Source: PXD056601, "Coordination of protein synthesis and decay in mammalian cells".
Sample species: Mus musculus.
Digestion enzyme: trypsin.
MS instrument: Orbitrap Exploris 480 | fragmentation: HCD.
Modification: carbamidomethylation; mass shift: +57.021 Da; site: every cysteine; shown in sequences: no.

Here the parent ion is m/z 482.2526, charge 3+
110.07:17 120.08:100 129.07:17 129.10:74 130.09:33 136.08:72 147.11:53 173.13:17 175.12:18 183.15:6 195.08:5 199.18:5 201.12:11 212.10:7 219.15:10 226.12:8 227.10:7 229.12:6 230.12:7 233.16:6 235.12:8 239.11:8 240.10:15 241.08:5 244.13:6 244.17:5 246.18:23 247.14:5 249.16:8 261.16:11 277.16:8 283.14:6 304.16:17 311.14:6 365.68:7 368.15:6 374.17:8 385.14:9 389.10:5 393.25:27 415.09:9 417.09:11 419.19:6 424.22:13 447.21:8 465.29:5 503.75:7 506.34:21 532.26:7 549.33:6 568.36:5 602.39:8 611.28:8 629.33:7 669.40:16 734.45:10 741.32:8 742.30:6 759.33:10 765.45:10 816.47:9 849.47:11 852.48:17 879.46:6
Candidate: QQEDKFYIFVK - 99%
Molecular formula: C69H101N15O19
Share of listed intensity explained: 62%
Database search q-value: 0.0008
Stretches of unproven order: Q1-K5
Peaks accounted for: 120.08 -> Imm-F, 129.10 -> y1-H2O, 130.09 -> y1-NH3, 136.08 -> Imm-Y, 147.11 -> y1, 219.15 -> int FV-CO, 233.16 -> int IF-CO, 239.11 -> b2-H2O, 240.10 -> b2-NH3, 244.13 -> int DK, 246.18 -> y2, 247.14 -> int FV, 249.16 -> int YI-CO, 261.16 -> int IF, 277.16 -> int YI, 283.14 -> int FY-CO, 311.14 -> int FY, 368.15 -> b3-H2O, 393.25 -> y3, 424.22 -> int FYI, 506.34 -> y4, 611.28 -> b5-H2O, 669.40 -> y5, 759.33 -> b6-NH3, 816.47 -> y6